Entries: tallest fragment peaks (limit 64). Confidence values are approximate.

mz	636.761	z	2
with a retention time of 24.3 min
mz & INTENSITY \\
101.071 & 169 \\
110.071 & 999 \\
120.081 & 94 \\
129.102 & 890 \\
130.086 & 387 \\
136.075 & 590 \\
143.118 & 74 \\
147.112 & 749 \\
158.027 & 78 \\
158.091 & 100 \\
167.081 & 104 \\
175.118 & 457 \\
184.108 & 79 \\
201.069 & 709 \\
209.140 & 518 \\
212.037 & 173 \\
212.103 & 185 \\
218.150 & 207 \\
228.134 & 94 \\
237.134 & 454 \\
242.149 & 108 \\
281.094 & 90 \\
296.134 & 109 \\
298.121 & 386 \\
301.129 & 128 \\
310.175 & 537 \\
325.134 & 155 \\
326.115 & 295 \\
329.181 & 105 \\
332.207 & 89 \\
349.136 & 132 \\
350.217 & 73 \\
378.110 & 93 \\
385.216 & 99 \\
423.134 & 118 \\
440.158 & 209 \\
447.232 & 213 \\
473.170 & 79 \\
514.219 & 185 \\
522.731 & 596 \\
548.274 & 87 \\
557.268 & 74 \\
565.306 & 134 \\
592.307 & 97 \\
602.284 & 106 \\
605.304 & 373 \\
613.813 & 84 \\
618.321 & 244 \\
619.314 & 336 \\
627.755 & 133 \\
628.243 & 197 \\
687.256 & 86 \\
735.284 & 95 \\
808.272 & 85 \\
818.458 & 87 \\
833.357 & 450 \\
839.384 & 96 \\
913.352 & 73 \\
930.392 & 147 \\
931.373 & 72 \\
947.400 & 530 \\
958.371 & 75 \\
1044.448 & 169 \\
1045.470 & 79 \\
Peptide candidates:
#1 C[Nethylmaleimide]PNC[Nethylmaleimide]GTHYK 99%
Modifications: N-ethylmaleimide on C1 and N-ethylmaleimide on C4; Share of listed intensity explained: 64%; Backbone bonds with an ion: 7 of 8; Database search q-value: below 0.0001; Stretches of unproven order: G5-T6
Identified fragments: y1 at 147.112; y2 at 310.175; y3 at 447.232; y5 at 605.304; y6 at 833.357; y7 at 947.400; y8 at 1044.448; y8++ at 522.731; b2 at 326.115; b3 at 440.158; y1-H2O at 129.102; y1-NH3 at 130.086; y8-NH3++ at 514.219; b3-NH3 at 423.134; b6-H2O at 808.272; b7-H2O++ at 473.170; a1 at 201.069; a2 at 298.121; precursor-H2O++ at 627.755; precursor-NH3++ at 628.243; int. PN-CO at 184.108; int. PN at 212.103; int. GTH at 296.134; int. HY at 301.129; int. PNC[Nethylmaleimide]GTH at 735.284; H immonium at 110.071; Y immonium at 136.075

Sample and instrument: The specimen is from Rattus norvegicus. The sample: material: cardiac mitochondria; treatment: ex vivo ischemia-reperfusion; medium: hyperglycemic Krebs-Henseleit buffer. Digestion: trypsin. Instrument for these spectra: Q Exactive HF.